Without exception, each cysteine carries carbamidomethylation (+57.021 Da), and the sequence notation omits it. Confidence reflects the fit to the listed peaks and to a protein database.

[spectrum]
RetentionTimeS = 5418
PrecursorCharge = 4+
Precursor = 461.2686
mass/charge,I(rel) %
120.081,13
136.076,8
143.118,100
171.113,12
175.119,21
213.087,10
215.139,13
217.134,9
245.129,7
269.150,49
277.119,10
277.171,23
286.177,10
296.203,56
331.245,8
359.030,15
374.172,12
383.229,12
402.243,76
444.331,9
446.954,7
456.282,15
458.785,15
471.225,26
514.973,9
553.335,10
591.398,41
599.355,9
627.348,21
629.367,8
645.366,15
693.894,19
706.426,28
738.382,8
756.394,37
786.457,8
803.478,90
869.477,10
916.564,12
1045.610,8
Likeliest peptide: GIEK(+28.03)PPFELPDFIK(+28.03)R
Chance of being right: 0.90
Mass error: +0.1 ppm; Cleavages seen: 12 of 14; Source protein: Splicing factor 3B subunit 2 (Sf3b2, Q3UJB0); Taxon: Mus musculus; Observed mass: 1841.045 Da; Order taken from the database: G1-I2, P6-F7
Labelled peaks: 175.119 -> y(1) | 331.245 -> y(2) | 444.331 -> y(3) | 591.398 -> y(4) | 296.203 -> y(4)++ | 706.426 -> y(5) | 803.478 -> y(6) | 402.243 -> y(6)++ | 916.564 -> y(7) | 458.785 -> y(7)++ | 1045.610 -> y(8) | 645.366 -> y(10)++ | 693.894 -> y(11)++ | 514.973 -> y(12)+++ | 171.113 -> b(2) | 456.282 -> b(4) | 553.335 -> b(5) | 277.171 -> b(5)++ | 786.457 -> y(6)-NH3 | 143.118 -> a(2) | 213.087 -> int. PD | 217.134 -> int. PF-CO | 245.129 -> int. PF | 277.119 -> int. FE | 286.177 -> int. EK(+28.03) | 374.172 -> int. PFE | 383.229 -> int. EK(+28.03)P | 471.225 -> int. PPFE | 629.367 -> int. PDFIK(+28.03) | 120.081 -> F immonium

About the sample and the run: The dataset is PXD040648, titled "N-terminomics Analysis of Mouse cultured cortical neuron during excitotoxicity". The sample was taken from Mus musculus. Conditions of this sample: strain: C57BL/6; material: primary cortical neurons (embryonic, 7 days in vitro); medium: neurobasal medium with B27; extract: N-terminal peptide enrichment (TAILS); fraction: fraction 2. Digestion: trypsin. Instrument used: LTQ Orbitrap. Fragmentation used: HCD.